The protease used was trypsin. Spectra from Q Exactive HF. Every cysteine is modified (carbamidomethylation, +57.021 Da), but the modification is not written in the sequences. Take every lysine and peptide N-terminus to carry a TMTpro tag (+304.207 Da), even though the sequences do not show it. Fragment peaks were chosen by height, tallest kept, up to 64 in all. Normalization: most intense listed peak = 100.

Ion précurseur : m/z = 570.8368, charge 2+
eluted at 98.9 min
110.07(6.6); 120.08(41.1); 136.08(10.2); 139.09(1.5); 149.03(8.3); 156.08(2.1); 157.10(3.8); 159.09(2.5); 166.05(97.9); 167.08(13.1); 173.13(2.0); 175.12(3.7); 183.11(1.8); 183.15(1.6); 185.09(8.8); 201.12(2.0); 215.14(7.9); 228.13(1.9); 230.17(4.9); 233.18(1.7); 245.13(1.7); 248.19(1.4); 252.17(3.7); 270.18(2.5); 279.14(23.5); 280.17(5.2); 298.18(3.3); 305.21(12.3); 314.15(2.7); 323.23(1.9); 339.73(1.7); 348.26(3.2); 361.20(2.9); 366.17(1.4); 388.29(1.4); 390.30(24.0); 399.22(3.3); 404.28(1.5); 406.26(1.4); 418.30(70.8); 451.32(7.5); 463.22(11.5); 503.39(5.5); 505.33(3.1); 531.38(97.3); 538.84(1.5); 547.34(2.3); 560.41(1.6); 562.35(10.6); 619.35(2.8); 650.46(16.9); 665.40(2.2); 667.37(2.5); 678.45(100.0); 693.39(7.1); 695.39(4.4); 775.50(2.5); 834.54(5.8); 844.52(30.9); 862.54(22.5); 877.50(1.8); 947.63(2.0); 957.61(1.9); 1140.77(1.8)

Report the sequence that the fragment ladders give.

Since the precursor at m/z 570.8368 has charge 2+, its neutral mass is 1139.659 Da.

Stepping through the y ions from the C-terminus, beginning from water plus a proton (19.018):
y1 166.05: +147.03 = M(+15.99)
y2 279.14: +113.09 = L/I
y3 366.17: +87.03 = S
y4 463.22: +97.05 = P
MH+ minus the last y ion: 677.45 = residues not identified by this step

b ions, from the N-terminus, starting at a proton (1.007):
b1 418.30: +417.29 = L/I with the terminal +304.21
b2 531.38: +113.08 = L/I
b3 678.45: +147.07 = F
b4 775.50: +97.05 = P
b5 862.54: +87.04 = S
Gap from the last b ion to MH+ - H2O: 260.12 = possibly L/I + M(+15.99), or P + Y

The matched peptide reads IIFPSIM(ox) and has a calculated mass of 1139.659 Da. The ladders do not distinguish L from I.

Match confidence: 0.99
Fragment assignments:
m/z 166.05: y1
m/z 279.14: y2
m/z 366.17: y3
m/z 463.22: y4
m/z 418.30: b1
m/z 531.38: b2
m/z 678.45: b3
m/z 775.50: b4
m/z 862.54: b5
m/z 215.14: y2-CH4SO
m/z 399.22: y4-CH4SO
m/z 844.52: b5-H2O
m/z 957.61: b6-H2O
m/z 390.30: a1
m/z 503.39: a2
m/z 650.46: a3
m/z 834.54: a5
m/z 538.84: precursor-CH4SO++
m/z 157.10: internal-PS-CO
m/z 167.08: internal-PS-H2O
m/z 173.13: internal-SI-CO
m/z 183.11: internal-SI-H2O
m/z 185.09: internal-PS
m/z 201.12: internal-SI
m/z 245.13: internal-FP
m/z 280.17: internal-PSI-H2O
m/z 298.18: internal-PSI
m/z 120.08: imm. F
m/z 305.21: cleaved tag